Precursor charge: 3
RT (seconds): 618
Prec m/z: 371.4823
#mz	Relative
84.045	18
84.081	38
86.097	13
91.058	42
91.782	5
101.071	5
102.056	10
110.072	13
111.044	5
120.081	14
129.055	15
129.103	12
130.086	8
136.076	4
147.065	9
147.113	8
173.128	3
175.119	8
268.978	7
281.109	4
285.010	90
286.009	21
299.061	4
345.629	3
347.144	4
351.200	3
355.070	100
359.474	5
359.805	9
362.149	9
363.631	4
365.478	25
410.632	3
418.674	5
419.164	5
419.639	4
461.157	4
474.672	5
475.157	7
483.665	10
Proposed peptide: no confident match

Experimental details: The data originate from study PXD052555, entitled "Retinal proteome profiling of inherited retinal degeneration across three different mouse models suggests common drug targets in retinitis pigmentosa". Sampled organism(s): Mus musculus. The sample: material: retina; genotype: Pde6b rd10 homozygous; health: retinitis pigmentosa model; time: postnatal day 38; setting: dark rearing to postnatal day 28, then cyclic light rearing for 9 days; sex: female. Proteins were cut into peptides with trypsin. The fragmentation method was HCD, and the measurements were made on Q Exactive.